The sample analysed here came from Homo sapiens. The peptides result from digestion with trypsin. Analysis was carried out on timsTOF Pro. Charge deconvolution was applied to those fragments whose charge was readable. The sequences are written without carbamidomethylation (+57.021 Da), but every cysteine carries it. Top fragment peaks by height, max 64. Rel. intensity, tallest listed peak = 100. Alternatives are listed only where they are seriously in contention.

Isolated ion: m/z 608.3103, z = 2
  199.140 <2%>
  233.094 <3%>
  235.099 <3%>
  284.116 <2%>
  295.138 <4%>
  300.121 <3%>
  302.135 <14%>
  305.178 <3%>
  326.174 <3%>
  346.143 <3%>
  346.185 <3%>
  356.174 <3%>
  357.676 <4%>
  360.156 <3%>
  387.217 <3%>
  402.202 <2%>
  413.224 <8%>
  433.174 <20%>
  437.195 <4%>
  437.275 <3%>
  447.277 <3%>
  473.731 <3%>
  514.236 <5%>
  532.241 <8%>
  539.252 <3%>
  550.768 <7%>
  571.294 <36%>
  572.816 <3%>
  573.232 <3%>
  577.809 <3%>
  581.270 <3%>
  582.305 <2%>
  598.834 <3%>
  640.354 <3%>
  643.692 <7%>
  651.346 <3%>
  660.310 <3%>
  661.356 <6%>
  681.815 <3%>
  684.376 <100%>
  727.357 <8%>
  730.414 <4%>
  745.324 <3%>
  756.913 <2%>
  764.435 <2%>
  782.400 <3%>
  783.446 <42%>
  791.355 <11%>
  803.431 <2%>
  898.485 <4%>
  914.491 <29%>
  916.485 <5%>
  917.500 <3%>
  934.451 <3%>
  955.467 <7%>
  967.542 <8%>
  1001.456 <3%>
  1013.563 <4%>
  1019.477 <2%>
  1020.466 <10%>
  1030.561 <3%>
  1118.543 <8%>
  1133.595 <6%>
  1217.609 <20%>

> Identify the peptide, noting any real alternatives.
  DSVMVLSATHR (prob. 0.99)

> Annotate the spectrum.
m/z 413.22: y3
m/z 571.29: y5
m/z 684.38: y6
m/z 783.45: y7
m/z 914.49: y8
m/z 1013.56: y9
m/z 302.14: b3
m/z 433.17: b4
m/z 532.24: b5
m/z 514.24: b5-H2O

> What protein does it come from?
5'-AMP-activated protein kinase subunit beta-2 (PRKAB2, O43741), residues 248 to 258.